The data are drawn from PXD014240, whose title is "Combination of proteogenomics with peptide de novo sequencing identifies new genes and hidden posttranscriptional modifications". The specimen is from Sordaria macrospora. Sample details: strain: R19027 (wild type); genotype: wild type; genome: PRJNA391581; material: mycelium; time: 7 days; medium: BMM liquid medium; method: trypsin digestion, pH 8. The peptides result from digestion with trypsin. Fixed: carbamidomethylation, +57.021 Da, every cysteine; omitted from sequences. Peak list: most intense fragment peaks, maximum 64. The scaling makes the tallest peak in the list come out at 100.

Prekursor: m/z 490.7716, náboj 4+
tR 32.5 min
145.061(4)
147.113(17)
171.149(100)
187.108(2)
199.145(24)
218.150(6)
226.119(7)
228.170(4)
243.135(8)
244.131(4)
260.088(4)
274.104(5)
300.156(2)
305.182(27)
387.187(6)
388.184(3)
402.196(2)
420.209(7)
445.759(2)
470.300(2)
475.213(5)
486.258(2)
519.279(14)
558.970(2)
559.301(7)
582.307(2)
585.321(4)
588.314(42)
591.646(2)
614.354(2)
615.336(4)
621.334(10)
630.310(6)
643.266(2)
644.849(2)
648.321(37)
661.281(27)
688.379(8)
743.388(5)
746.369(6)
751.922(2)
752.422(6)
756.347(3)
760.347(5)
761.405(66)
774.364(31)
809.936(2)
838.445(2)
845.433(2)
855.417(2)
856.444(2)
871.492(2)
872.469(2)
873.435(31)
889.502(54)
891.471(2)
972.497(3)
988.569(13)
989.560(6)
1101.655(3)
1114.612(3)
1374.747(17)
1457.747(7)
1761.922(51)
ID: VVSGDKSGEIVKLEVDSAK
Probability: 0.99
Formula: C84H146N22O31
Precursor error: +2.5 ppm
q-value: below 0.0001
Organism: Sordaria macrospora
Neutral mass: 1959.057 Da
Labelled peaks:
- 147.113: y1
- 218.150: y2
- 305.182: y3
- 420.209: y4
- 519.279: y5
- 648.321: y6
- 761.405: y7
- 889.502: y8
- 988.569: y9
- 1101.655: y10
- 1374.747: y13
- 751.922: y14 2+
- 558.970: y16 3+
- 1761.922: y17
- 199.145: b2
- 972.497: b10
- 402.196: y4-H2O
- 630.310: y6-H2O
- 743.388: y7-H2O
- 871.492: y8-H2O
- 872.469: y8-NH3
- 171.149: a2
- 145.061: internal-SG
- 187.108: internal-VS
- 228.170: internal-VK
- 243.135: internal-EI
- 244.131: internal-DK
- 260.088: internal-SGD
- 274.104: internal-SGE
- 300.156: internal-GEI
- 387.187: internal-SGEI
- 388.184: internal-SGDK
- 470.300: internal-EIVK